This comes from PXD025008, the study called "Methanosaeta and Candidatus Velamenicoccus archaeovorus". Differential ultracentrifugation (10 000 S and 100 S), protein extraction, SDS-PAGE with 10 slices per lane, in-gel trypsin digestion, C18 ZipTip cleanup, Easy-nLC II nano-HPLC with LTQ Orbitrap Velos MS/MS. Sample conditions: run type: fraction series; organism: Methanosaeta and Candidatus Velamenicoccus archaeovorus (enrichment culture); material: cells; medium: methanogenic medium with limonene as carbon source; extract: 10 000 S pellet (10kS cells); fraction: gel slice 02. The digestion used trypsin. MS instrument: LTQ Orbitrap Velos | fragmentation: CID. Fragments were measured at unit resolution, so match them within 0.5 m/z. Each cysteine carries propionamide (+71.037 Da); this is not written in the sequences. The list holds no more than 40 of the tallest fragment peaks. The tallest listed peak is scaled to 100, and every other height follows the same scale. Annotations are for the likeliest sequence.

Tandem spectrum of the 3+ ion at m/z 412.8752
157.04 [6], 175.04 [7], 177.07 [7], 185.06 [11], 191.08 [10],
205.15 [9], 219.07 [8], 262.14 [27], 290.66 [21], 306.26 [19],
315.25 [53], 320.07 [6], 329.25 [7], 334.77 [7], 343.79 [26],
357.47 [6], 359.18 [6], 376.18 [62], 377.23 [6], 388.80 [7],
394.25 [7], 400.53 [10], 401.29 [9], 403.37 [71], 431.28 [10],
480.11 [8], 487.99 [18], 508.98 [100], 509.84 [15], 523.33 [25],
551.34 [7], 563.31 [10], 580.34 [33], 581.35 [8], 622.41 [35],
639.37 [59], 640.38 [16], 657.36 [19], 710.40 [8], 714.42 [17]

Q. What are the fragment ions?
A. y1 +R 175.04, y3 +NS 376.18, y4 +F 523.33, y5 +G 580.34, y5++ 290.66, y9++ 487.99, b6 657.36, b6++ 329.25, b7 +G 714.42, b8++ +F 431.28, y3-NH3 359.18, y5-NH3 563.31, b6-H2O 639.37, y2 or y4++ 262.14, y3 iso1 377.23, y5 iso1 581.35, b6-H2O iso1 640.38

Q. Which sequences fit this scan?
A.
* YVHGSIGFNSR (99%)